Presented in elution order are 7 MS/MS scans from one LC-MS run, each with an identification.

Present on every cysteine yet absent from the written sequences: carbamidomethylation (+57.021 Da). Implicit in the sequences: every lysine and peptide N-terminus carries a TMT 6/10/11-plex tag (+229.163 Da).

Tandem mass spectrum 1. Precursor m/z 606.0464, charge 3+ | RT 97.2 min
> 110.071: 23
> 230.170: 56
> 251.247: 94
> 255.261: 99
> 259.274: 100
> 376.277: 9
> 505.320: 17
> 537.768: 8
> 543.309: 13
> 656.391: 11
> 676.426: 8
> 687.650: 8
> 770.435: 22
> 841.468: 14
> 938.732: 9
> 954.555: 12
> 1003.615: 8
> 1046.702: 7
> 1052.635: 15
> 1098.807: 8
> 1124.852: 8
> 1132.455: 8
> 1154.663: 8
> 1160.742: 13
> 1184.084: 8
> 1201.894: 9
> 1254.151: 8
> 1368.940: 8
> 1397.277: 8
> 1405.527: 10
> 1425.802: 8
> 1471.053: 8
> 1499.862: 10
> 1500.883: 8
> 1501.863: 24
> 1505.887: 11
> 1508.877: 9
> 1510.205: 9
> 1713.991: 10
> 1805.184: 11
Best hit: AGGGALNALKEK
Reliability: 0.99
Modified residues: only the fixed ones
Protein: Tropomyosin (MGAL_10B038529, A0A8B6F9E9)
Organism: Mytilus galloprovincialis
Matched peaks: {"230.170": "tag ion", "376.277": "y1", "505.320": "y2", "543.309": "b5", "656.391": "b6", "770.435": "b7", "841.468": "b8", "954.555": "b9", "1046.702": "y5", "1160.742": "y6"}

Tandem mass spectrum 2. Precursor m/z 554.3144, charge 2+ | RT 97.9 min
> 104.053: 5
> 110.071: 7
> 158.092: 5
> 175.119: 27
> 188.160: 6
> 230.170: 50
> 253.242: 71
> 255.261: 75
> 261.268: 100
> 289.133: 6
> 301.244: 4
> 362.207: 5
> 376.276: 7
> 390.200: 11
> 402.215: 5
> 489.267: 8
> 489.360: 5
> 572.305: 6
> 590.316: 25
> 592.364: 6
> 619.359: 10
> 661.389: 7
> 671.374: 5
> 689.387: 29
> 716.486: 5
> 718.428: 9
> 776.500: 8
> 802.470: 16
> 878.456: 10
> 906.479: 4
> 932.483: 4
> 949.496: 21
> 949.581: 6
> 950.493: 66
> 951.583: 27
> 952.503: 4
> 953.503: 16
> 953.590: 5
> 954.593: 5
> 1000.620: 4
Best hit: CVTVLMR
Reliability: 0.99
Modified residues: only the fixed ones
Protein: T-complex protein 1 subunit delta (MGAL_10B055591, A0A8B6FRQ3)
Organism: Mytilus galloprovincialis
Matched peaks: {"104.053": "imm(M)", "158.092": "y1-NH3", "175.119": "y1", "230.170": "tag ion", "289.133": "y2-NH3", "362.207": "a1", "390.200": "b1", "402.215": "y3-NH3", "489.267": "b2", "572.305": "b3-H2O", "590.316": "b3", "619.359": "y5", "661.389": "a4", "671.374": "b4-H2O", "689.387": "b4", "718.428": "y6", "802.470": "b5"}

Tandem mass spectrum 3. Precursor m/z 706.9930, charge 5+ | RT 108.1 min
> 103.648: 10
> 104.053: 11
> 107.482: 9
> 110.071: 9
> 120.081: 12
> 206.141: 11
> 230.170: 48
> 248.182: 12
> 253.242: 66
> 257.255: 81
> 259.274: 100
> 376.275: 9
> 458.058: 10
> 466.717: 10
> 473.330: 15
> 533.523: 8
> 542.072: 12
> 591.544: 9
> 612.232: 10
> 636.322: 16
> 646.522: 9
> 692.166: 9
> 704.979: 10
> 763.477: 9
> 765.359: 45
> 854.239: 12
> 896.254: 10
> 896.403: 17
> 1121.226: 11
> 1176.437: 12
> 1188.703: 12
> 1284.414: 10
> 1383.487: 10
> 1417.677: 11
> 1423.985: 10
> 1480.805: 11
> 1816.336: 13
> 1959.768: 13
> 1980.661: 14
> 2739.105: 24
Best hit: YNEEMQAFTGKPMKDENKPK
Reliability: 0.90
Modified residues: only the fixed ones
Protein: High mobility group protein B1 (MGAL_10B052836, A0A8B6BX65)
Organism: Mytilus galloprovincialis
Matched peaks: {"104.053": "imm(M)", "120.081": "imm(F)", "230.170": "tag ion", "376.275": "y1", "473.330": "y2", "636.322": "b3", "765.359": "b4", "896.403": "b5", "1188.703": "y6"}

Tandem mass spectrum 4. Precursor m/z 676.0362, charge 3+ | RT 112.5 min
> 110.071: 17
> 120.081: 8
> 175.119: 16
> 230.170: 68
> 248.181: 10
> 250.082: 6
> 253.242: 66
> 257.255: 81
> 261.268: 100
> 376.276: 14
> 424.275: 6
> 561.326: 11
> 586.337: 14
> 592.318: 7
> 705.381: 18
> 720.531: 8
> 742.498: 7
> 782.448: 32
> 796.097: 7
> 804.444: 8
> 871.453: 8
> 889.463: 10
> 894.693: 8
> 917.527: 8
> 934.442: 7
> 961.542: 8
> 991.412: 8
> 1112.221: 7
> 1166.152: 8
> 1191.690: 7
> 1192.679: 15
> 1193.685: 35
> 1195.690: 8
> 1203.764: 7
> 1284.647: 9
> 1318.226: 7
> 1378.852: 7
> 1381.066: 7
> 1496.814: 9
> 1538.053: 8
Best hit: SMISGPSVAGQPVPVQSR
Reliability: 0.90
Modified residues: only the fixed ones
Protein: Ubiquitin-like domain-containing protein (MGAL_10B019503, A0A8B6FCP3)
Organism: Mytilus galloprovincialis
Matched peaks: {"175.119": "y1", "230.170": "tag ion", "561.326": "b3", "586.337": "y5", "705.381": "b5", "782.448": "y7", "871.453": "b7-H2O", "889.463": "b7"}

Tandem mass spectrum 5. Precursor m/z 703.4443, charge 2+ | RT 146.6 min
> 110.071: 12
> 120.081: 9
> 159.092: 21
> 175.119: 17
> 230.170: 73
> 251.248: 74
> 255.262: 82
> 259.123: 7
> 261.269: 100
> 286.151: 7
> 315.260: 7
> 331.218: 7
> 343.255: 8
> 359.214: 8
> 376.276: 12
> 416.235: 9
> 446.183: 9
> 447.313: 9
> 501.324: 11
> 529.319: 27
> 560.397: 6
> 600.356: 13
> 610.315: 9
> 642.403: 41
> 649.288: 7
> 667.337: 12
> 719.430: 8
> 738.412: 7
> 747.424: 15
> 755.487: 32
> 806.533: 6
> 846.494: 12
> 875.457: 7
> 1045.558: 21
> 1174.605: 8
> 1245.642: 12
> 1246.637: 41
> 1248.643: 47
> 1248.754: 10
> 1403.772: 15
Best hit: LQEFVIAK
Reliability: 0.90
Modified residues: only the fixed ones
Protein: Nesprin-1 (MGAL_10B088968, A0A8B6F2T3)
Organism: Mytilus galloprovincialis
Matched peaks: {"120.081": "imm(F)", "230.170": "tag ion", "315.260": "a1", "343.255": "b1", "376.276": "y1", "447.313": "y2", "560.397": "y3", "600.356": "b3", "719.430": "a4", "747.424": "b4", "806.533": "y5", "846.494": "b5"}

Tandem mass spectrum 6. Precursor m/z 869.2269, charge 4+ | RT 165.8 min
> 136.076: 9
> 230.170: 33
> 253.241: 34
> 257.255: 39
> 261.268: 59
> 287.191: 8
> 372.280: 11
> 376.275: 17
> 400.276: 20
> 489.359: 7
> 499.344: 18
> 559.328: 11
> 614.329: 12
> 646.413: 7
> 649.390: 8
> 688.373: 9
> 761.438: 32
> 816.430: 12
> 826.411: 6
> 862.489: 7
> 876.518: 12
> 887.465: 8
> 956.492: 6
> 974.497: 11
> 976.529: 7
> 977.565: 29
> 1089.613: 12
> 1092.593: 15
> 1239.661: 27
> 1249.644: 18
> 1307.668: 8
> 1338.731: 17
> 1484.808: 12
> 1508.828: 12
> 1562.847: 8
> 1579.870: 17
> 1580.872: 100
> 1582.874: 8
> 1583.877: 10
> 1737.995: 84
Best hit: LTDEQASYLGLPKDGPFKPDIYRY
Reliability: 0.90
Modified residues: only the fixed ones
Protein: Adenosylhomocysteinase (MGAL_10B091492, A0A8B6DSL8)
Organism: Mytilus galloprovincialis
Matched peaks: {"136.076": "imm(Y)", "230.170": "tag ion", "559.328": "b3", "614.329": "y4", "688.373": "b4", "816.430": "b5", "826.411": "y6", "887.465": "b6", "956.492": "b7-H2O", "974.497": "b7", "1307.668": "b10", "1484.808": "y10"}

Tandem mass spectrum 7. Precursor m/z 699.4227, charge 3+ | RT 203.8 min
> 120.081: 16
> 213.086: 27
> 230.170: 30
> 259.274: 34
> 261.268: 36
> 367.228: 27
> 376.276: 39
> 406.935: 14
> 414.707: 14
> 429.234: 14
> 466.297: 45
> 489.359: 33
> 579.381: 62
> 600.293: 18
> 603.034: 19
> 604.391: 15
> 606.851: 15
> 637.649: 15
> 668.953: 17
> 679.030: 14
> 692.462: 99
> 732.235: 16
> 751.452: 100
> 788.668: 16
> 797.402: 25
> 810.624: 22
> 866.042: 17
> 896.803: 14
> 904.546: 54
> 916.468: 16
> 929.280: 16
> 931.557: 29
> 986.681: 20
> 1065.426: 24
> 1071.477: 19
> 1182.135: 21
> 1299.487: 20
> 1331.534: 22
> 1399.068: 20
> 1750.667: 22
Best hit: HVLLPDLNTLFDLK
Reliability: 0.99
Modified residues: only the fixed ones
Matched peaks: {"120.081": "imm(F)", "213.086": "internal-PD", "230.170": "tag ion", "367.228": "b1", "376.276": "y1", "466.297": "b2", "489.359": "y2", "579.381": "b3", "604.391": "y3", "692.462": "b4", "751.452": "y4", "904.546": "b6"}

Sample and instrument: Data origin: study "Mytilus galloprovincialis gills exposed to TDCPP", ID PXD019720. The sample was taken from Mytilus galloprovincialis. Mediterranean mussels were exposed for 7 and 28 days to seawater (control), an acetone solvent control, or 10 µg/L of the flame retardant TDCPP, and their gill proteomes were compared. Gill protein pools from the six treatments were labelled with TMT 6-plex, with one pool per treatment in each of three multiplexed experiments. Each experiment was split into eight high-pH reversed-phase fractions. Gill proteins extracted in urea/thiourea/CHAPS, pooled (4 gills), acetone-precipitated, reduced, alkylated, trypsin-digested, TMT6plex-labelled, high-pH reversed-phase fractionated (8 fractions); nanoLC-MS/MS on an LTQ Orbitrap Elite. Experimental condition: run type: fraction series; material: gills; mixed conditions: control, solvent control (acetone) and TDCPP 10 µg/L at 7 and 28 days; extract: high pH reversed-phase peptide fraction; fraction: fraction 7. Proteins were proteolysed with trypsin. The instrument in this experiment was LTQ Orbitrap Elite.